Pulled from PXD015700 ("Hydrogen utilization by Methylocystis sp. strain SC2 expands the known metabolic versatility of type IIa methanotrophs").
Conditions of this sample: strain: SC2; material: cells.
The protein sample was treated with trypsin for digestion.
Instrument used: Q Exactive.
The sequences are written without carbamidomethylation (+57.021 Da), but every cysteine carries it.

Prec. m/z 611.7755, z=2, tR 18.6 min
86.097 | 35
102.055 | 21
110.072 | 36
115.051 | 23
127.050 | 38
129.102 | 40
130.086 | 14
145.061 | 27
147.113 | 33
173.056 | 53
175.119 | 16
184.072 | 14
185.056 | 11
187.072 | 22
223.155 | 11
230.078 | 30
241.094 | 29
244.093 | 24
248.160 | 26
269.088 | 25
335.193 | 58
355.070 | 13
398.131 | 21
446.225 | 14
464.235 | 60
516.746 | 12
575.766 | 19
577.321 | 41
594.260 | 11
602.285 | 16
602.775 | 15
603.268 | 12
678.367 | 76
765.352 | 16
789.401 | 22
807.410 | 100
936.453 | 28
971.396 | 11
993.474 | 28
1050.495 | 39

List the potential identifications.
GDGGEETIESTK (0.99)

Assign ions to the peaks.
| m/z | ion |
|---|---|
| 86.097 | immonium L/I |
| 102.055 | immonium E |
| 115.051 | internal-GG |
| 129.102 | y1-H2O |
| 130.086 | y1-NH3 |
| 145.061 | a2 |
| 147.113 | y1 |
| 173.056 | b2 |
| 187.072 | internal-GE |
| 230.078 | b3 |
| 244.093 | internal-GGE |
| 248.160 | y2 |
| 269.088 | b4-H2O |
| 335.193 | y3 |
| 398.131 | b5-H2O |
| 446.225 | y4-H2O |
| 464.235 | y4 |
| 516.746 | y10-H2O 2+ |
| 577.321 | y5 |
| 602.775 | p-H2O 2+ |
| 603.268 | p-NH3 2+ |
| 678.367 | y6 |
| 789.401 | y7-H2O |
| 807.410 | y7 |
| 936.453 | y8 |
| 993.474 | y9 |
| 1050.495 | y10 |

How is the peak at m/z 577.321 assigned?
What appears at m/z 577.321 is y5, namely the last 5 residues (IESTK), charge 1+.

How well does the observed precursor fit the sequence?
Calc. m/z 611.7753, error +0.3 ppm.

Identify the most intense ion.
The peak at m/z 807.410 comes from y7, that is, the last 7 residues (ETIESTK), charge 1+.

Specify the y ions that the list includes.
y1, y2, y3, y4, y5, y6, y7, y8, y9 and y10.